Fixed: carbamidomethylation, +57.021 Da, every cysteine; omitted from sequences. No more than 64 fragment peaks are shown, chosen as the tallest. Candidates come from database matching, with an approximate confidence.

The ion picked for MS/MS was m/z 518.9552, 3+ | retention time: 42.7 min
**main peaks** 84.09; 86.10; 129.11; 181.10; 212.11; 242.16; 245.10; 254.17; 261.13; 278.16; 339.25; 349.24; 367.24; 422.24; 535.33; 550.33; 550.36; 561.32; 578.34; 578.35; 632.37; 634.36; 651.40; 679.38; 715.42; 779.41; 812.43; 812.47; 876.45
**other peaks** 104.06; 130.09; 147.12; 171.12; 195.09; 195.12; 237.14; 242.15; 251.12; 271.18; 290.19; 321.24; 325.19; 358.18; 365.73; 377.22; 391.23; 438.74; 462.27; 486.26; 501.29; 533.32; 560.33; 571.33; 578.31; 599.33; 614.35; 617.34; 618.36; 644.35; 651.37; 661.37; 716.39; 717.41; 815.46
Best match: RPIPNTPM(ox)LGALMK
Confidence in the match: very strong
Mods: oxidation on M8
Molecular formula: C68H119N19O18S2
Intensity explained: 51%
Bond coverage: 9 of 13
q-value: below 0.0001
Precursor neutral mass: 1553.844 Da
Order not fixed by the main ion series: R1-P2, P4-N5, L9-G10, M13-K14
Ion assignments:
367.24  b3+
578.34  b5+
254.17  b2+
651.40  a6+
632.37  y6+
278.16  y2+
349.24  b3-H2O+
679.38  b6+
339.25  a3+
422.24  int(PIPN)
715.42  y7-CH4SO+
779.41  y7+
261.13  y2-NH3+
812.47  y8-CH4SO+
561.32  b5-NH3+
876.45  y8+
242.15  int(LGA)
651.37  y12++
130.09  y1-NH3+
358.18  int(PM(ox)L)
391.23  y3+
599.33  int(PM(ox)LGAL)
438.74  y8++
560.33  b5-H2O+
661.37  b6-H2O+
462.27  y4+
237.14  b2-NH3+

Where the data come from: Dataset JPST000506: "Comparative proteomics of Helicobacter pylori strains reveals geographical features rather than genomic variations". Protein cleavage by trypsin.